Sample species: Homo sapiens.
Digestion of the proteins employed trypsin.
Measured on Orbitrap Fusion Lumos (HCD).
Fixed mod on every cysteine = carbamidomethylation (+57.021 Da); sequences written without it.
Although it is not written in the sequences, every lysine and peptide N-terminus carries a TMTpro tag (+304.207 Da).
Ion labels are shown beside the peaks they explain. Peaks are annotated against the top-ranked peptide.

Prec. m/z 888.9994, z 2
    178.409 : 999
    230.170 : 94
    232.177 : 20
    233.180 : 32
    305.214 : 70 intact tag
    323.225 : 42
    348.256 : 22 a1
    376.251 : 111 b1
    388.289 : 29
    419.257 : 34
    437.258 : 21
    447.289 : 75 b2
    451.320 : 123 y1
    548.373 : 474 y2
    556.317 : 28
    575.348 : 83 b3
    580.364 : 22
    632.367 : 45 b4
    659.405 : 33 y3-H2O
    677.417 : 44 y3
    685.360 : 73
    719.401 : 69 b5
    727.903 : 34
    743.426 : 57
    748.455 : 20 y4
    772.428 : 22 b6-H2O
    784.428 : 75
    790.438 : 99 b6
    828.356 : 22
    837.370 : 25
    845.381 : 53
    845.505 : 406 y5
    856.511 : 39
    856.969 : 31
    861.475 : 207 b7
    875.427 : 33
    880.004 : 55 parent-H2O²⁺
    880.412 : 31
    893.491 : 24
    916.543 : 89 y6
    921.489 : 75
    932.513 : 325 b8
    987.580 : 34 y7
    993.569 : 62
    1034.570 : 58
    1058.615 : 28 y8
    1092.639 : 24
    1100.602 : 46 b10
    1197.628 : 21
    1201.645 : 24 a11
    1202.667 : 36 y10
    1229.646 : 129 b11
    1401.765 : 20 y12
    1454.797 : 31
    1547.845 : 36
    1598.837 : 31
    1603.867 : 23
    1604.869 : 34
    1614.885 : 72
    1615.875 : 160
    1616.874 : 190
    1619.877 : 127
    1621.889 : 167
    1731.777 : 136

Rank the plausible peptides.
AAQGSAAAPAEPK
ID confidence: high, 90%

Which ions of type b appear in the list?
b1, b2, b3, b4, b5, b6, b7, b8, b10 and b11.

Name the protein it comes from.
Ubiquilin-2 (UBQLN2, Q9UHD9), residues 19 to 31.

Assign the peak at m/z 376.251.
m/z: 376.251 | Ion: b1 | Description: the first residue (A), charge 1+